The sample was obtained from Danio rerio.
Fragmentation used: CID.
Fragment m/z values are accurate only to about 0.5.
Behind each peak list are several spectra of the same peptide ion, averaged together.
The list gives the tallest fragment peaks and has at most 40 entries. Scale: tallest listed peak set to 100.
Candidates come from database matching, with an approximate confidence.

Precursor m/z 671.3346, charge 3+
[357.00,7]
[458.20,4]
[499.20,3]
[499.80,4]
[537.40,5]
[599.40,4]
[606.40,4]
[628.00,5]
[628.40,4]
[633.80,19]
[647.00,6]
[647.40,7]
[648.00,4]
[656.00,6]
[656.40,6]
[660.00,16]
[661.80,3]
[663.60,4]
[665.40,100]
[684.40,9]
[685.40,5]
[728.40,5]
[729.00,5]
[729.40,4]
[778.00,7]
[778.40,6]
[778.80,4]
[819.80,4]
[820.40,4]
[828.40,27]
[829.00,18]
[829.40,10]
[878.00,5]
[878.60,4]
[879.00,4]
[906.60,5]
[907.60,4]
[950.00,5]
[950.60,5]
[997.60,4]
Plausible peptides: {"(ac)-ASGVTVEETVLTVFNEM(ox)K": "high"}
Monoisotopic mass: 2010.9820 Da
Peak annotations: 537.40 = y4+ | 684.40 = y5+ | 599.40 = y10++ | 728.40 = y12++ | 778.00 = y13++ | 828.40 = y14++ | 878.00 = y15++ | 906.60 = y16++ | 950.00 = y17++ | 458.20 = b5+ | 685.40 = y5+ M+1